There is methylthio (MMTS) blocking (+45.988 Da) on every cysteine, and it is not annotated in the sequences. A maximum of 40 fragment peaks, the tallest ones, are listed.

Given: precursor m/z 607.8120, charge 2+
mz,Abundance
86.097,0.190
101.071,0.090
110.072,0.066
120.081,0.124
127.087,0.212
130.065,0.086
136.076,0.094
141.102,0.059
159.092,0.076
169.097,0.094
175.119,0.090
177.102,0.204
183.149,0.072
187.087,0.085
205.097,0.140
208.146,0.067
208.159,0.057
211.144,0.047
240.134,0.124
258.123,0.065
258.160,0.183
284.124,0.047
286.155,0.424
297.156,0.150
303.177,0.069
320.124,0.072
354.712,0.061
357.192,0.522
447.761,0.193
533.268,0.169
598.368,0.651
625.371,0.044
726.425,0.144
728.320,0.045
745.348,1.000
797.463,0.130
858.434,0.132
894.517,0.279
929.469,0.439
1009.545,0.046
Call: VWAIPDTEQR [secure]
Modified residues: none
Calculated monoisotopic mass: 1213.6091 Da
Precursor mass error: +0.3 ppm
Neutral mass: 1213.609 Da
Fragment matches:
175.119	y_1
303.177	y_2
533.268	y_4
745.348	y_6
858.434	y_7
929.469	y_8
286.155	b_2
357.192	b_3
728.320	y_6-NH3
258.160	a_2
183.149	IP-CO internal
211.144	IP internal
258.123	WA internal
86.097	imm(L/I)
101.071	imm(Q)
159.092	imm(W)

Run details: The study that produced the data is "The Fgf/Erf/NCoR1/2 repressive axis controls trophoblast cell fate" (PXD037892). The sample is from Mus musculus. Experimental condition: strain: TSGFP trophoblast stem cell line; material: trophoblast stem cells; genotype: Tbl1x-3xFlag overexpression; treatment: PD0325901; dose: 3 µM; extract: anti-FLAG co-immunoprecipitation of nuclear extract, on-bead digest; method: Q Exactive HF. For digestion, trypsin was used. Ion dissociation was performed by HCD.